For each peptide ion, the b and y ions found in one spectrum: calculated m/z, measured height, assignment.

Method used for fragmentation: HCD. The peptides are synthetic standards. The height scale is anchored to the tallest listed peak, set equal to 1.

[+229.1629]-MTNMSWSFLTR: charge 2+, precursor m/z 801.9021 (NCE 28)
175.1190 0.91 [y1+] / 276.1666 0.16 [y2+] / 361.2107 1.00 [b1+] / 462.2584 0.34 [b2+]
536.3191 0.15 [y4+] / 576.3013 0.35 [b3+] / 623.3511 0.17 [y5+] / 707.3418 0.37 [b4+]
794.3738 0.82 [b5+] / 896.4625 0.40 [y7+] / 980.4531 0.29 [b6+] / 1027.5029 0.33 [y8+]
1067.4851 0.29 [b7+] / 1141.5459 0.23 [y9+] / 1214.5536 0.38 [b8+] / 1242.5936 0.68 [y10+]
1327.6376 0.24 [b9+] / 1428.6853 0.13 [b10+]

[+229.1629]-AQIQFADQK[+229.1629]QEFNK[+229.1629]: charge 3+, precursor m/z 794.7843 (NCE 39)
301.2073 0.63 [b1+] / 376.2757 0.33 [y1+] / 429.2659 1.00 [b2+] / 490.3187 0.23 [y2+]
542.3500 0.37 [b3+] / 626.3767 0.07 [y6++] / 637.3871 0.26 [y3+] / 670.4086 0.43 [b4+]
690.4060 0.28 [y7++] / 744.9324 0.05 [b9++] / 747.9195 0.05 [y8++] / 766.4297 0.16 [y4+]
783.4380 0.04 [y9++] / 808.9617 0.04 [b10++] / 817.4769 0.16 [b5+] / 856.9722 0.04 [y10++]
873.4830 0.06 [b11++] / 888.5141 0.08 [b6+] / 894.4882 0.14 [y5+] / 921.0015 0.04 [y11++]
977.5436 0.06 [y12++] / 1003.5410 0.30 [b7+] / 1004.0386 0.03 [b13++] / 1131.5996 0.04 [b8+]

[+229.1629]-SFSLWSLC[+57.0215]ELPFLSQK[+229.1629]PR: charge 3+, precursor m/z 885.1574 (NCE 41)
175.1190 0.10 [y1+] / 272.1717 0.18 [y2+] / 317.2022 0.13 [b1+] / 464.2707 0.15 [b2+]
551.3027 0.63 [b3+] / 601.3664 0.39 [y8++] / 657.9084 0.07 [y9++] / 664.3867 1.00 [b4+]
844.5202 0.26 [y5+] / 850.4661 0.41 [b5+] / 937.4981 0.47 [b6+] / 957.6043 0.21 [y6+]
1050.5822 0.13 [b7+] / 1104.6727 0.15 [y7+] / 1201.7255 0.75 [y8+] / 1210.6128 0.09 [b8+]
1314.8096 0.08 [y9+]

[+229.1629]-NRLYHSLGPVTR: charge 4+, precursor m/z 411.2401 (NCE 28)
175.1190 0.11 [y1+] / 236.6475 0.57 [y4++] / 250.6608 0.03 [b2++] / 265.1583 0.18 [y5++]
276.1666 0.25 [y2+] / 305.1784 0.23 [b5+++] / 307.2028 0.01 [b3++] / 321.7003 0.01 [y6++]
334.1891 0.34 [b6+++] / 371.8837 0.05 [b7+++] / 375.2350 0.44 [y3+] / 388.7345 0.12 [b4++]
390.8909 0.21 [b8+++] / 456.2646 0.01 [b10+++] / 457.2639 0.86 [b5++] / 472.2878 0.48 [y4+]
500.7799 1.00 [b6++] / 529.3093 0.94 [y5+] / 557.3220 0.18 [b7++] / 585.8327 0.47 [b8++]
642.3933 0.06 [y6+] / 729.4254 0.02 [y7+] / 776.4617 0.01 [b4+]

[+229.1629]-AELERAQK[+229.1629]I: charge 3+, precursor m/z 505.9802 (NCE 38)
132.1019 0.11 [y1+] / 301.2073 0.28 [b1+] / 414.7425 0.23 [b5++] / 422.7820 0.45 [y5++]
430.2499 1.00 [b2+] / 487.3032 0.12 [y6++] / 489.3598 0.66 [y2+] / 514.2903 0.10 [b7++]
543.3340 0.92 [b3+] / 543.8453 0.39 [y7++] / 608.3666 0.24 [y8++] / 617.4184 0.38 [y3+]
672.3766 0.92 [b4+] / 688.4555 0.59 [y4+]

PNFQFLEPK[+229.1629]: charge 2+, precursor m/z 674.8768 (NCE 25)
212.1030 0.23 [b2+] / 359.1714 0.18 [b3+] / 376.2757 0.05 [y1+] / 473.3285 1.00 [y2+]
487.2299 0.23 [b4+] / 495.7947 0.01 [y6++] / 569.3289 0.02 [y7++] / 602.3711 0.39 [y3+]
634.2984 0.19 [b5+] / 715.4551 0.42 [y4+] / 747.3824 0.15 [b6+] / 862.5236 0.36 [y5+]
876.4250 0.26 [b7+] / 990.5822 0.14 [y6+] / 1137.6505 0.12 [y7+]

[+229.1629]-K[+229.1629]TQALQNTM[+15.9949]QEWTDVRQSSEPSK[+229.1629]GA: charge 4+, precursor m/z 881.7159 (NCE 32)
344.7132 0.06 [y5++] / 408.7708 0.06 [b3++] / 444.2894 0.09 [b4++] / 500.8314 0.18 [b5++]
564.8607 0.24 [b6++] / 621.8821 0.15 [b7++] / 672.4060 0.15 [b8++] / 687.8806 1.00 [y11++]
745.3940 0.06 [y12++] / 745.9237 0.12 [b9++] / 795.9179 0.09 [y13++] / 809.9530 0.06 [b10++]
874.4743 0.15 [b11++] / 888.9575 0.21 [y14++] / 904.4937 0.03 [y7+] / 953.4788 0.12 [y15++]
1000.6555 0.06 [b5+] / 1017.5081 0.12 [y16++] / 1075.5513 0.15 [b14++] / 1091.0259 0.03 [y17++]
1128.7141 0.03 [b6+] / 1141.5497 0.06 [y18++] / 1198.5712 0.06 [y19++] / 1262.6005 0.03 [y20++]

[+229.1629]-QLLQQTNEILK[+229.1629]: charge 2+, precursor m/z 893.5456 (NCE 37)
358.2288 1.00 [b1+] / 376.2757 0.84 [y1+] / 471.3128 0.83 [b2+] / 489.3598 0.54 [y2+]
584.3969 0.55 [b3+] / 602.4438 0.21 [y3+] / 712.4555 0.37 [b4+] / 731.4865 0.09 [y4+]
840.5141 0.25 [b5+] / 845.5294 0.18 [y5+] / 941.5618 0.13 [b6+] / 946.5771 0.22 [y6+]
1055.6046 0.09 [b7+] / 1074.6356 0.15 [y7+] / 1184.6472 0.28 [b8+] / 1202.6942 0.10 [y8+]
1297.7313 0.09 [b9+] / 1315.7783 0.10 [y9+] / 1410.8154 0.05 [b10+] / 1428.8623 0.08 [y10+]

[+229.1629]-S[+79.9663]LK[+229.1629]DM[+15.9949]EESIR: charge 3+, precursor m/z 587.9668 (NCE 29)
175.1190 0.93 [y1+] / 288.2030 0.08 [y2+] / 375.2350 0.32 [y3+] / 397.1686 0.22 [b1+]
434.2589 0.35 [b3++] / 491.7724 1.00 [b4++] / 504.2776 0.26 [y4+] / 565.2901 0.12 [b5++]
626.8239 0.07 [y8++] / 629.8113 0.12 [b6++] / 633.3203 0.04 [y5+] / 683.3659 0.20 [y9++]
694.3326 0.07 [b7++] / 780.3557 0.19 [y6+] / 794.3907 0.06 [b9++] / 895.3826 0.05 [y7+]

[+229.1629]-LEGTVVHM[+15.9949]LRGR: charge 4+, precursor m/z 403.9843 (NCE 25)
175.1190 0.03 [y1+] / 232.1404 0.01 [y2+] / 251.1664 0.02 [y4++] / 262.4781 0.11 [y6+++]
295.5009 0.20 [y7+++] / 324.6841 0.07 [y5++] / 328.5238 0.10 [y8+++] / 343.2543 0.16 [b1+]
381.2135 0.03 [y10+++] / 388.2415 0.09 [y3+] / 393.2136 0.86 [y6++] / 442.7478 1.00 [y7++]
472.2969 0.18 [b2+] / 483.2845 0.01 [b7++] / 492.2820 0.33 [y8++] / 501.3256 0.02 [y4+]
529.3184 0.29 [b3+] / 542.8058 0.04 [y9++] / 571.3166 0.04 [y10++] / 630.3660 0.47 [b4+]
729.4344 0.19 [b5+] / 828.5028 0.02 [b6+]

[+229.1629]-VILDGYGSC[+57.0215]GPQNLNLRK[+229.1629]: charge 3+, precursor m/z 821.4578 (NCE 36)
266.6920 0.01 [y2++] / 323.2341 0.03 [y3++] / 329.2386 0.81 [b1+] / 376.2757 0.30 [y1+]
380.2556 0.02 [y4++] / 436.7976 0.04 [y5++] / 442.3227 0.53 [b2+] / 493.8191 0.03 [y6++]
532.3768 0.05 [y2+] / 555.4067 0.22 [b3+] / 606.3747 0.15 [y8++] / 634.8854 0.19 [y9++]
645.4609 0.04 [y3+] / 670.4337 0.73 [b4+] / 714.9008 0.11 [y10++] / 727.4551 0.23 [b5+]
758.4168 0.10 [y11++] / 786.9276 0.21 [y12++] / 868.4592 0.09 [y13++] / 872.5879 0.06 [y5+]
890.5185 0.17 [b6+] / 896.9699 1.00 [y14++] / 947.5400 0.14 [b7+] / 954.4834 0.28 [y15++]
986.6309 0.09 [y6+] / 1011.0255 0.32 [y16++] / 1034.5720 0.13 [b8+] / 1044.0490 0.05 [b17++]
1067.5675 0.35 [y17++] / 1114.6895 0.03 [y7+] / 1194.6027 0.09 [b9+] / 1211.7422 0.10 [y8+]
1251.6241 0.15 [b10+] / 1268.7637 0.14 [y9+] / 1428.7943 0.06 [y10+] / 1476.7355 0.02 [b12+]
1515.8263 0.03 [y11+] / 1572.8478 0.08 [y12+] / 1590.7783 0.01 [b13+] / 1735.9111 0.01 [y13+]
1792.9326 0.05 [y14+] / 1907.9595 0.02 [y15+]

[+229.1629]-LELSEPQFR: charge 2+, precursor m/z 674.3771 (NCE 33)
175.1190 0.26 [y1+] / 322.1874 0.04 [y2+] / 343.2543 0.25 [b1+] / 472.2969 0.34 [b2+]
547.2987 0.99 [y4+] / 585.3809 0.19 [b3+] / 672.4130 0.27 [b4+] / 676.3413 0.05 [y5+]
763.3734 0.16 [y6+] / 801.4556 1.00 [b5+] / 876.4574 0.26 [y7+] / 898.5083 0.03 [b6+]
1005.5000 0.30 [y8+] / 1026.5669 0.19 [b7+] / 1173.6353 0.08 [b8+]